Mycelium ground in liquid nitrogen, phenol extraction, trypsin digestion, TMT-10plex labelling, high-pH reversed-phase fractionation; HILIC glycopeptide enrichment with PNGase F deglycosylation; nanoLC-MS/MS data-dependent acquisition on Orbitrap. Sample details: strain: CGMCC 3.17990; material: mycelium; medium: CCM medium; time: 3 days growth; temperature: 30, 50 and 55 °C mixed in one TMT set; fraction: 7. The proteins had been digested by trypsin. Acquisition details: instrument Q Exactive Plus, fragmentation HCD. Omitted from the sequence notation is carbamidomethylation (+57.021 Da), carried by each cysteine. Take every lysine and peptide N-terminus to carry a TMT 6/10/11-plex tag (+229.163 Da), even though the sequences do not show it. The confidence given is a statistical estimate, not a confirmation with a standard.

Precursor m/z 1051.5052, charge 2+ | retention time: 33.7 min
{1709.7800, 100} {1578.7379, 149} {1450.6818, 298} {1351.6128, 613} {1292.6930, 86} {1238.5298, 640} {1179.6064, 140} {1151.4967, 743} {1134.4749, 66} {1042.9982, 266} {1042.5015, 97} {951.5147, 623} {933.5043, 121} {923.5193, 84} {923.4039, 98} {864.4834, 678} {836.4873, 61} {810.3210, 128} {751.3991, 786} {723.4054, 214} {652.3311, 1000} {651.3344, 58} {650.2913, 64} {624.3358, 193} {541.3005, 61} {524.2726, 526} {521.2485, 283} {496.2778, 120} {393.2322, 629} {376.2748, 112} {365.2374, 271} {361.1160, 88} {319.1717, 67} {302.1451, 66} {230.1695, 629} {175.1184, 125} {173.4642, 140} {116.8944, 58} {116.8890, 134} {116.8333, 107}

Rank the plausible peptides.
{"YMQVLSPMLCEAMSGR": "high"}

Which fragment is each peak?
175.1184,y1
230.1695,cleaved tag
302.1451,y3-NH3
319.1717,y3
361.1160,internal CEA
365.2374,a1
393.2322,b1
496.2778,a2
521.2485,y5
524.2726,b2
624.3358,a3
650.2913,y6
652.3311,b3
723.4054,a4
751.3991,b4
810.3210,y7
836.4873,a5
864.4834,b5
923.4039,y8
923.5193,a6
933.5043,b6-H2O
951.5147,b6
1042.5015,precursor-H2O(2+)
1042.9982,precursor-NH3(2+)
1134.4749,y10-NH3
1151.4967,y10
1179.6064,b8
1238.5298,y11
1292.6930,b9
1351.6128,y12
1450.6818,y13
1578.7379,y14
1709.7800,y15

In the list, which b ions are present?
b1, b2, b3, b4, b5, b6, b8 and b9.

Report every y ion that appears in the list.
y1, y3, y5, y6, y7, y8, y10, y11, y12, y13, y14 and y15.

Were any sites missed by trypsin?
None were missed.

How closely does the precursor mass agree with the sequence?
The calculated m/z equals 1051.5089; accordingly, the error equals -3.5 ppm.